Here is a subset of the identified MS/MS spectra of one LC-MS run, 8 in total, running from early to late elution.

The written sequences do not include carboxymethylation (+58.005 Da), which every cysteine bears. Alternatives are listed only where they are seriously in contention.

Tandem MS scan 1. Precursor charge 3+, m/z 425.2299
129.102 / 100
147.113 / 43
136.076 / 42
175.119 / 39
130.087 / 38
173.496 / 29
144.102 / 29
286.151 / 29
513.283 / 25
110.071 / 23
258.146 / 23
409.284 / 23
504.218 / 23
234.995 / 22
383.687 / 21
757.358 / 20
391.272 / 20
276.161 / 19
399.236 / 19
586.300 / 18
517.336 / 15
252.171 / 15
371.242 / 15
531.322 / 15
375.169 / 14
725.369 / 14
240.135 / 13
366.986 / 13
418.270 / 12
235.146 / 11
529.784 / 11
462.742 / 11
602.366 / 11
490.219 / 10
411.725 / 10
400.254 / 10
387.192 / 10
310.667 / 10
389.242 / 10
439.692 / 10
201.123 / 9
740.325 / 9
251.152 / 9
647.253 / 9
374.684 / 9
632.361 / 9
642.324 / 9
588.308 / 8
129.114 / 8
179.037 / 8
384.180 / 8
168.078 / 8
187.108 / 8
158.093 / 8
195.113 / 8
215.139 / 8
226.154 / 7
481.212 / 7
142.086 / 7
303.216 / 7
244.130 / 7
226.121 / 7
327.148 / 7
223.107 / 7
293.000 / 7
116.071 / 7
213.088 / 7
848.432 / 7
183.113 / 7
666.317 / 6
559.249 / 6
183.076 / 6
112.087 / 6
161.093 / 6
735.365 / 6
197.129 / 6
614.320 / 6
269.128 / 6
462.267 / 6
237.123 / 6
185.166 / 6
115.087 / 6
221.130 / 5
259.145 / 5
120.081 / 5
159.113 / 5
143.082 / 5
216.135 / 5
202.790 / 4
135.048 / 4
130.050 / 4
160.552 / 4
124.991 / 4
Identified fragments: 147.11 [y1], 389.24 [y3], 517.34 [y4], 632.36 [y5], 286.15 [b2], 399.24 [b3], 513.28 [b4], 642.32 [b5], 757.36 [b6], 129.10 [y1-18], 130.09 [y1-17], 258.15 [y2-18], 269.13 [b2-17], 740.33 [b6-17], 129.11 [a1], 371.24 [a3], 112.09 [immonium R-17]
Leading candidate: RELNEDKLEK (99%)
Theoretical neutral mass: 1272.6674 Da | Explained intensity: 32% | Bond coverage: 7 of 9 | Protein: Nucleolar protein 56 (NOP56, O00567) | Taxon: Homo sapiens | Neutral mass: 1272.668 Da

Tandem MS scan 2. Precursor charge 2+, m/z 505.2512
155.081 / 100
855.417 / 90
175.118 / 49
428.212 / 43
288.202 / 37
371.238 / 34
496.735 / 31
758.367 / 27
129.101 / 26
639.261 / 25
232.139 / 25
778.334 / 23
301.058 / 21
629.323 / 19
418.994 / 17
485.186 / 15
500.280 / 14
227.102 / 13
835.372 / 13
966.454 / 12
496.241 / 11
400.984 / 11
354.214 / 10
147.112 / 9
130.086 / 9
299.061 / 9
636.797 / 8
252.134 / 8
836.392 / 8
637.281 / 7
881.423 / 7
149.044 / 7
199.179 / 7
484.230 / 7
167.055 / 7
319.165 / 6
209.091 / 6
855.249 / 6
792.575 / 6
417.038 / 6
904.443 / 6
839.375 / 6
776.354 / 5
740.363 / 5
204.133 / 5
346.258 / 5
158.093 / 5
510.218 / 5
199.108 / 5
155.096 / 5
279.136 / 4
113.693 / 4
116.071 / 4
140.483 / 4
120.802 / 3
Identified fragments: 175.12 [y1], 371.24 [y3], 500.28 [y4], 629.32 [y5], 227.10 [b2], 510.22 [b5], 639.26 [b6], 835.37 [b8], 158.09 [y1-17], 354.21 [y3-17], 209.09 [b2-18], 199.11 [a2], 496.24 [parent-18(2+)], 496.74 [parent-17(2+)], 252.13 [internal-PPG]
Leading candidate: EPPGEEPVR (99%)
Theoretical neutral mass: 1008.4876 Da | Explained intensity: 29% | Bond coverage: 5 of 8 | Protein: Spindlin interactor and repressor of chromatin-binding protein (SPINDOC, Q9BUA3) | Taxon: Homo sapiens | Neutral mass: 1008.488 Da

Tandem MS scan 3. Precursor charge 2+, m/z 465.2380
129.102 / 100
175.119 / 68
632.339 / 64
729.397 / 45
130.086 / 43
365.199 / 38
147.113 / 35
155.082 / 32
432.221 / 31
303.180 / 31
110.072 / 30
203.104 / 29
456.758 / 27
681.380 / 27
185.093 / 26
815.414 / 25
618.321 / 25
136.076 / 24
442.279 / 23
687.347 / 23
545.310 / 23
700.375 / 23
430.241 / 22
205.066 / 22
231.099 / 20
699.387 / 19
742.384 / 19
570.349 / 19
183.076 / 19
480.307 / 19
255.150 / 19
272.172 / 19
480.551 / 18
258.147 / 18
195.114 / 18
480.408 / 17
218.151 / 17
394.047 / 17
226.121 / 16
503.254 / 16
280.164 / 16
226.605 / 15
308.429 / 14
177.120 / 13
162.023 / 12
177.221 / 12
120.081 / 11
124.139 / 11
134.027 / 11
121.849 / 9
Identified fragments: 175.12 [y1], 303.18 [y2], 432.22 [y3], 545.31 [y4], 632.34 [y5], 729.40 [y6], 365.20 [y6(2+)], 183.08 [b2-18]
Leading candidate: EAPSIEQR (99%)
Theoretical neutral mass: 928.4614 Da | Explained intensity: 26% | Bond coverage: 6 of 7 | Protein: F-BAR and double SH3 domains protein 1 (FCHSD1, Q86WN1) | Taxon: Homo sapiens | Neutral mass: 928.461 Da

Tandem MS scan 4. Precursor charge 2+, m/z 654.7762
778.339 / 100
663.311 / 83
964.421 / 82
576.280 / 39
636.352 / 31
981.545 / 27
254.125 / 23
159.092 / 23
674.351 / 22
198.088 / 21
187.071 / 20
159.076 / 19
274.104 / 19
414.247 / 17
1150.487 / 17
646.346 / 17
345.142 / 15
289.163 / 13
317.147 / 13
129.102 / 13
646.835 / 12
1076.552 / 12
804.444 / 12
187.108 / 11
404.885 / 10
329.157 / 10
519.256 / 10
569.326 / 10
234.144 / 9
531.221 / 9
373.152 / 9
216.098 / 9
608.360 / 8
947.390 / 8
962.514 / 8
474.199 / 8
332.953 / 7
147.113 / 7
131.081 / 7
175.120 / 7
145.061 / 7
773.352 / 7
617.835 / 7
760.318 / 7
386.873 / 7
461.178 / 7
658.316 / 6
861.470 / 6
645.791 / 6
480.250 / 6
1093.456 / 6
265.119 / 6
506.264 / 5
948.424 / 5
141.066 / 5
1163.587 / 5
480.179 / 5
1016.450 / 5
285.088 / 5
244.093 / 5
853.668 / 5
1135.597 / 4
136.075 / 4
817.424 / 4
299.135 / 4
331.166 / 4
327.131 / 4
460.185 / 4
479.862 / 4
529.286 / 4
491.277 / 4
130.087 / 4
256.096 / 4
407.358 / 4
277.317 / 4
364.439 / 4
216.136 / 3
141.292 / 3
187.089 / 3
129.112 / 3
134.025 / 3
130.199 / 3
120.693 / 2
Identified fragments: 175.12 [y1], 289.16 [y2], 519.26 [y4], 576.28 [y5], 663.31 [y6], 778.34 [y7], 964.42 [y8], 1093.46 [y9], 1150.49 [y10], 159.08 [b2], 216.10 [b3], 345.14 [b4], 531.22 [b5], 760.32 [y7-18], 947.39 [y8-17], 474.20 [y8-17(2+)], 141.07 [b2-18], 198.09 [b3-18], 327.13 [b4-18], 131.08 [a2], 317.15 [a4], 145.06 [internal-SG], 187.07 [internal-GE], 244.09 [internal-EN], 256.10 [internal-SGE-18], 274.10 [internal-SGE], 373.15 [internal-GEW], 460.19 [internal-SGEW], 159.09 [immonium W]
Leading candidate: ASGEWDSGTENR (99%)
Theoretical neutral mass: 1307.5378 Da | Explained intensity: 57% | Bond coverage: 9 of 11 | Protein: SH3 domain-containing protein 19 (SH3D19, Q5HYK7) | Taxon: Homo sapiens | Neutral mass: 1307.538 Da

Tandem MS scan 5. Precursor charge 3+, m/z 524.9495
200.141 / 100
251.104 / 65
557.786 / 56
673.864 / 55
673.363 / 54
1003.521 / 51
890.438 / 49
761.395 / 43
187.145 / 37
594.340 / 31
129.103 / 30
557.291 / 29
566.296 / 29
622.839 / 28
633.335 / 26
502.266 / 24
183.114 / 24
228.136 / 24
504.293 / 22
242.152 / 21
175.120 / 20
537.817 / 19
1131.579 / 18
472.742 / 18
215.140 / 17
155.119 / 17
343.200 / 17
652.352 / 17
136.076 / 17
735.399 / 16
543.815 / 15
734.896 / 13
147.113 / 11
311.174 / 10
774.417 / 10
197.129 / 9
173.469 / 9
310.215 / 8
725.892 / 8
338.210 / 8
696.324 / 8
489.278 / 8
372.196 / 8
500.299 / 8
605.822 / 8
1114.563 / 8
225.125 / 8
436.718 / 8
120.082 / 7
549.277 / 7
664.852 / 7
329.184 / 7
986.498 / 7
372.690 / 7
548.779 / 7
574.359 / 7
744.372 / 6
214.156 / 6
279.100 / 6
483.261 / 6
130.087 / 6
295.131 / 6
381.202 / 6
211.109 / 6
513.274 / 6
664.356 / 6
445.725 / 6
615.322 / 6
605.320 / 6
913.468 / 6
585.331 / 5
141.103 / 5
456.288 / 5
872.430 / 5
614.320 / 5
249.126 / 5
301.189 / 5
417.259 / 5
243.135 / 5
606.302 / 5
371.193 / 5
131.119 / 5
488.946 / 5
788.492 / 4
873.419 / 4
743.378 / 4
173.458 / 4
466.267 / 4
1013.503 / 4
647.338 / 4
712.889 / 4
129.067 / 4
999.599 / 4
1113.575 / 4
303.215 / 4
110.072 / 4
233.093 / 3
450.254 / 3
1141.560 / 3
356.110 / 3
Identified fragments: 175.12 [y1], 303.22 [y2], 417.26 [y3], 504.29 [y4], 633.34 [y5], 761.40 [y6], 381.20 [y6(2+)], 890.44 [y7], 445.73 [y7(2+)], 1003.52 [y8], 502.27 [y8(2+)], 1131.58 [y9], 566.30 [y9(2+)], 622.84 [y10(2+)], 673.36 [y11(2+)], 228.14 [b2], 329.18 [b3], 615.32 [y5-18], 743.38 [y6-18], 744.37 [y6-17], 372.20 [y6-18(2+)], 372.69 [y6-17(2+)], 872.43 [y7-18], 873.42 [y7-17], 436.72 [y7-18(2+)], 986.50 [y8-17], 1113.58 [y9-18], 1114.56 [y9-17], 557.29 [y9-18(2+)], 557.79 [y9-17(2+)], 614.32 [y10-17(2+)], 664.36 [y11-18(2+)], 664.85 [y11-17(2+)], 211.11 [b2-17], 311.17 [b3-18], 200.14 [a2], 301.19 [a3], 187.15 [internal-LT-28], 197.13 [internal-LT-18], 214.16 [internal-LQ-28], 215.14 [internal-LT], 225.13 [internal-LE-18], 242.15 [internal-LQ], 243.14 [internal-LE], 343.20 [internal-TLQ], 371.19 [internal-QLE], 456.29 [internal-LTLQ], 673.86 [y11(2+) iso1]
Leading candidate: NLTLQLEQESNKR (99%)
Theoretical neutral mass: 1571.8267 Da | Explained intensity: 63% | Bond coverage: 11 of 12 | Protein: Rho-associated protein kinase 1 (ROCK1, Q13464) | Taxon: Homo sapiens | Neutral mass: 1571.827 Da

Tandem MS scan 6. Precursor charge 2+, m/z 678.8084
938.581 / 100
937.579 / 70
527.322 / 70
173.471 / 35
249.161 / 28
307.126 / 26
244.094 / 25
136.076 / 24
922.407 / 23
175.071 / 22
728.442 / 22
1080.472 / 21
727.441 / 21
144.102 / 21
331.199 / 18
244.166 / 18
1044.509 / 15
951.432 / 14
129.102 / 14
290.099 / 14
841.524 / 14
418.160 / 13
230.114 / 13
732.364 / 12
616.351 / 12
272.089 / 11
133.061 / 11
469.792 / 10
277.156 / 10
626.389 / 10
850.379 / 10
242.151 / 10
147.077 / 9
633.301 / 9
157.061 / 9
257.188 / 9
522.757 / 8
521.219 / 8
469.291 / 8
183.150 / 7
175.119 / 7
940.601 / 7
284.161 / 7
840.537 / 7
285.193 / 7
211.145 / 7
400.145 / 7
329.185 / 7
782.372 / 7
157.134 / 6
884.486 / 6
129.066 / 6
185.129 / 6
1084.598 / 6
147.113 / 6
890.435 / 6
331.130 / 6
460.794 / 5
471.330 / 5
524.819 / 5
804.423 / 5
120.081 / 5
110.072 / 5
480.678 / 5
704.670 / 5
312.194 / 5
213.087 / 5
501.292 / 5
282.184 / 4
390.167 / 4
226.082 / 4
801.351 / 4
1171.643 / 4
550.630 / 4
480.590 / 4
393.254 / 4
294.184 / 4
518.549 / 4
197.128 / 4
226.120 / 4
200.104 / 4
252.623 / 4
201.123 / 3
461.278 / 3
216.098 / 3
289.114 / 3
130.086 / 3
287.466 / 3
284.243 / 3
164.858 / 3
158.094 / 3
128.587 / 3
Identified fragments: 175.12 [y1], 521.22 [y5], 850.38 [y8], 951.43 [y9], 1080.47 [y10], 277.16 [b2], 158.09 [y1-17], 249.16 [a2], 136.08 [immonium Y]
Leading candidate: YIETSELCGGAR (90%)
Theoretical neutral mass: 1355.6027 Da | Explained intensity: 12% | Bond coverage: 5 of 11 | Protein: Dynamin-1-like protein (DNM1L, O00429) | Taxon: Homo sapiens | Neutral mass: 1355.602 Da
Looks chimeric with: SSDQPLTVPVSPK (2+, m/z 677.86): 147.11 [y1], 175.07 [b2], 244.17 [y2], 290.10 [b3], 331.20 [y3], 418.16 [b4], 527.32 [y5], 626.39 [y6], 727.44 [y7], 937.58 [y9]

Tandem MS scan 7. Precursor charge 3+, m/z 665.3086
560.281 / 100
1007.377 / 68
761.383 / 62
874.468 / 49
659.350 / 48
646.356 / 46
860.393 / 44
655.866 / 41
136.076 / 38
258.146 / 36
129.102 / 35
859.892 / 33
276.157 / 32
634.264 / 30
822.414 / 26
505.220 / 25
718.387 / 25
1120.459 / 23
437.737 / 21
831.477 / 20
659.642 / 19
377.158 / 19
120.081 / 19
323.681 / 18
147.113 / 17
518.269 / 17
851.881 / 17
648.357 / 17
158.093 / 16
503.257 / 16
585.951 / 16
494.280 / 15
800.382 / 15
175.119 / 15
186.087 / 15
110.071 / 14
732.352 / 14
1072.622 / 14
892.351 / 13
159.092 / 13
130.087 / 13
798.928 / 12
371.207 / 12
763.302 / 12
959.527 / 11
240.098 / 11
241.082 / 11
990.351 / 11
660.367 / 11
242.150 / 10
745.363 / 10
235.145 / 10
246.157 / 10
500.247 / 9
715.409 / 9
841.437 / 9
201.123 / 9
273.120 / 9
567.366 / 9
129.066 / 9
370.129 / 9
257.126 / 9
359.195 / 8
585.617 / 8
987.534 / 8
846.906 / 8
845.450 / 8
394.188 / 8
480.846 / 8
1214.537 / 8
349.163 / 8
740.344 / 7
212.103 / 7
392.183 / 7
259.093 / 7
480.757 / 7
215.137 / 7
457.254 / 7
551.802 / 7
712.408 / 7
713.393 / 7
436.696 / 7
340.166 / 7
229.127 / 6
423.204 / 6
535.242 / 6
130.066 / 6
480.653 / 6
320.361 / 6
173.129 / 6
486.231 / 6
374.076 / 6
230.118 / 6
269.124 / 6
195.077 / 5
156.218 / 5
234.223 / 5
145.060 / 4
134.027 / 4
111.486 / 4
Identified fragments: 147.11 [y1], 276.16 [y2], 646.36 [y5], 323.68 [y5(2+)], 761.38 [y6], 874.47 [y7], 437.74 [y7(2+)], 494.28 [y8(2+)], 551.80 [y9(2+)], 745.36 [y12(2+)], 585.62 [y14(3+)], 240.10 [b2], 377.16 [b3], 505.22 [b4], 634.26 [b5], 763.30 [b6], 892.35 [b7], 1007.38 [b8], 1120.46 [b9], 859.89 [b14(2+)], 129.10 [y1-18], 130.09 [y1-17], 258.15 [y2-18], 130.07 [y2-17(2+)], 800.38 [y13-18(2+)], 990.35 [b8-17], 212.10 [a2], 349.16 [a3], 659.64 [parent-17(3+)], 241.08 [internal-EE-18], 259.09 [internal-EE], 371.21 [internal-DVR], 394.19 [internal-QHQ], 486.23 [internal-DVRD], 500.25 [internal-VRDE], 110.07 [immonium H], 585.95 [y14(3+) iso1], 860.39 [b14(2+) iso1]
Leading candidate: [-17.0265]-QQHQEEEDILDVRDEK (99%)
Theoretical neutral mass: 1992.9025 Da | Explained intensity: 50% | Bond coverage: 12 of 15 | Protein: G patch domain-containing protein 4 (GPATCH4, Q5T3I0) | Taxon: Homo sapiens | Neutral mass: 1992.904 Da

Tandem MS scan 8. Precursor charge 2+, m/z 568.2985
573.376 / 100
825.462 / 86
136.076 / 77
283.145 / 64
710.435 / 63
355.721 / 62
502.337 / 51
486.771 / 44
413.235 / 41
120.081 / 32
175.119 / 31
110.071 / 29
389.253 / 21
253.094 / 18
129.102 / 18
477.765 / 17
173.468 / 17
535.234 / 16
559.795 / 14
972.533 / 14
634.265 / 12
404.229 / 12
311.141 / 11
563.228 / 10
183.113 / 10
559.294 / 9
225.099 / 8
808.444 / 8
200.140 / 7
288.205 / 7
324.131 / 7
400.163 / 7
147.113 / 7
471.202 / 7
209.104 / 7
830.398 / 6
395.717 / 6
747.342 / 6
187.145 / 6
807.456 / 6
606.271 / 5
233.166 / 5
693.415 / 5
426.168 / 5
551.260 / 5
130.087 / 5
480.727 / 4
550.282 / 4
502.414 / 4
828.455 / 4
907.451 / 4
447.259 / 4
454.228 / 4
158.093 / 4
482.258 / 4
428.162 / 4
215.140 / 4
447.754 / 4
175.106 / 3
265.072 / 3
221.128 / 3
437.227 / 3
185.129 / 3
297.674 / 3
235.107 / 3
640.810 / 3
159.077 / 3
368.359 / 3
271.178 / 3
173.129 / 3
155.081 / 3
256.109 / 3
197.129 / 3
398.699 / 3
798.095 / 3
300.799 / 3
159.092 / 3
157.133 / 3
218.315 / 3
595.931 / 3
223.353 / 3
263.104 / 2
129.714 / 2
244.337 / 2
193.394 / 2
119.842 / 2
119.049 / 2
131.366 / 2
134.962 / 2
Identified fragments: 175.12 [y1], 288.21 [y2], 389.25 [y3], 502.34 [y4], 573.38 [y5], 710.44 [y6], 355.72 [y6(2+)], 825.46 [y7], 413.24 [y7(2+)], 972.53 [y8], 486.77 [y8(2+)], 311.14 [b2], 426.17 [b3], 563.23 [b4], 634.27 [b5], 158.09 [y1-17], 271.18 [y2-17], 693.42 [y6-17], 807.46 [y7-18], 808.44 [y7-17], 404.23 [y7-18(2+)], 477.77 [y8-18(2+)], 283.15 [a2], 535.23 [a4], 606.27 [a5], 559.29 [parent-18(2+)], 157.13 [internal-AL-28], 185.13 [internal-AL], 187.15 [internal-LT-28], 197.13 [internal-LT-18], 209.10 [internal-HA], 215.14 [internal-LT], 225.10 [internal-DH-28], 235.11 [internal-FD-28], 253.09 [internal-DH], 263.10 [internal-FD], 324.13 [internal-DHA], 400.16 [internal-FDH], 471.20 [internal-FDHA], 110.07 [immonium H], 120.08 [immonium F], 136.08 [immonium Y]
Leading candidate: YFDHALTLR (99%)
Theoretical neutral mass: 1134.5822 Da | Explained intensity: 81% | Bond coverage: 8 of 8 | Protein: Protein FAM91A1 (FAM91A1, Q658Y4) | Taxon: Homo sapiens | Neutral mass: 1134.582 Da

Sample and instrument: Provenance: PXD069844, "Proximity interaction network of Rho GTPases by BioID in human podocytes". Taxon: Homo sapiens. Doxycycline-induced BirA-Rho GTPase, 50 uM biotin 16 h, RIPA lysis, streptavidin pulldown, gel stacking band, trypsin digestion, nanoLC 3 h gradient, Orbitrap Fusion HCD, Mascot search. Sample conditions: material: immortalized podocytes, streptavidin pulldown; treatment: BioID bait Cdc42; genotype: wild type. The protein sample was treated with trypsin for digestion. The instrument was Orbitrap Fusion.